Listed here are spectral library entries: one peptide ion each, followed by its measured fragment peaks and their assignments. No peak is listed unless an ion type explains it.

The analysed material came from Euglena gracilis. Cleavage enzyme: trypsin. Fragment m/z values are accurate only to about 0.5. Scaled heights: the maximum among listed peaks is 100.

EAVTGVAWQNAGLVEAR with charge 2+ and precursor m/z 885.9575
[201.1,31.8] b2; [300.1,38.2] b3; [375.2,83.6] y3; [401.2,54.5] b4; [430.2,31.6] a5
[440.2,53.5] b5-H2O; [458.2,100.0] b5; [557.3,78.4] b6; [644.4,33.9] y6; [715.4,36.1] y7
[736.9,86.8] y14(2+); [785.9,36.9] y15(2+); [814.4,40.2] b8; [829.4,40.3] y8; [876.9,35.4] prec-H2O(2+)
[957.5,83.0] y9; [1214.6,49.2] y11
Probability: 0.99